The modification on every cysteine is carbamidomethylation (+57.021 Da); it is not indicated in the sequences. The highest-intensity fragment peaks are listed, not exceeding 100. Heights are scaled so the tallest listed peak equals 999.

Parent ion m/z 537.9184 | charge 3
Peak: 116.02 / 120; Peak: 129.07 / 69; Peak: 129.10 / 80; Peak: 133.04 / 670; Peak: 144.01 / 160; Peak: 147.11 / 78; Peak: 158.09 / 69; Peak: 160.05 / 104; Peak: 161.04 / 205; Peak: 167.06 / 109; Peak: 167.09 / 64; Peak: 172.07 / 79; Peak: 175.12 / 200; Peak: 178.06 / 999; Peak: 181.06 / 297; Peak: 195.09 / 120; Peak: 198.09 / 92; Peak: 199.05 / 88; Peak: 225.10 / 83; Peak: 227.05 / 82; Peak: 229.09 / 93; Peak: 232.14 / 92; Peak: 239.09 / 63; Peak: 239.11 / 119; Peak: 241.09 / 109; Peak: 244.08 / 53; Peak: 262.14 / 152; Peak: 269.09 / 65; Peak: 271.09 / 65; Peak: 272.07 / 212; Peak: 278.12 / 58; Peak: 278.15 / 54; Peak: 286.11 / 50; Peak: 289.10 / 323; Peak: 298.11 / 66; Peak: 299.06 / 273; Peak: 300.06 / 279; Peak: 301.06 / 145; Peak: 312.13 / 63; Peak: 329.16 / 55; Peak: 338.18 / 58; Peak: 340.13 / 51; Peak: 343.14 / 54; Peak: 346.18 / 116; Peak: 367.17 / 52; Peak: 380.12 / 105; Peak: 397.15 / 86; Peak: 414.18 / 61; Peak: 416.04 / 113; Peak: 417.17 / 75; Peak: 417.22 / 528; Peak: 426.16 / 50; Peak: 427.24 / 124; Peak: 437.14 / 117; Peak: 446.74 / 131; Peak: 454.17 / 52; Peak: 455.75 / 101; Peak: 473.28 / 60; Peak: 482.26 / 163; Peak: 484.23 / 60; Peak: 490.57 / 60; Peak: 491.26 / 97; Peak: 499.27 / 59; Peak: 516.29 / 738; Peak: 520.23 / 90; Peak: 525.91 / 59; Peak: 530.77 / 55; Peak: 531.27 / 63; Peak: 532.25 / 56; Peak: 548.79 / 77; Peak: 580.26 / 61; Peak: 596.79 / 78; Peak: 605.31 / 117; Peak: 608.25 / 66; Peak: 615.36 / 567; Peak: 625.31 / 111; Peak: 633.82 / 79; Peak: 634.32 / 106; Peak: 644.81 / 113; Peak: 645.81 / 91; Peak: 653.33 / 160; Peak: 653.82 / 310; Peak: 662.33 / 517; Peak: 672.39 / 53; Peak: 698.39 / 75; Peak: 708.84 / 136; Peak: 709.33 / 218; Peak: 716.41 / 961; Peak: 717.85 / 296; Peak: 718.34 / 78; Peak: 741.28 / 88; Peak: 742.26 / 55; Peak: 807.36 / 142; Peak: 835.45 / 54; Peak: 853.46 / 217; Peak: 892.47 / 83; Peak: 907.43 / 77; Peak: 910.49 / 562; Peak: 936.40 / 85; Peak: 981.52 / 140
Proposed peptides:
1) CQGGNNAGHTVVANGR 0.99
Mods: only the fixed ones | Backbone bonds with an ion: 13 of 15 | Order not fixed by the main ion series: C1-Q2
Peak identities:
y1+ 175.12
y2+ 232.14
y3+ 346.18
y4+ 417.22
y5+ 516.29
y6+ 615.36
y7+ 716.41
y8+ 853.46
y8++ 427.24
y9+ 910.49
y9++ 455.75
y10+ 981.52
y10++ 491.26
y12++ 605.31
y13++ 633.82
y14++ 662.33
b2+ 289.10
y1-NH3+ 158.09
y3-NH3+ 329.16
y5-NH3+ 499.27
y7-H2O+ 698.39
y8-H2O+ 835.45
y9-H2O+ 892.47
y9-H2O++ 446.74
y10-H2O++ 482.26
y12-NH3++ 596.79
y13-NH3++ 625.31
y14-H2O++ 653.33
y14-NH3++ 653.82
y15-NH3++ 717.85
b2-H2O+ 271.09
b2-NH3+ 272.07
b8-NH3+ 742.26
a1+ 133.04
precursor-NH3+++ 532.25
AG internal 129.07
GH-CO internal 167.09
GN internal 172.07
GH internal 195.09
NN internal 229.09
HT internal 239.11
HTV internal 338.18
GGNN internal 343.14
AGHT internal 367.17
y13++ M+1 634.32

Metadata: The digestion used trypsin. Dissociation method: HCD.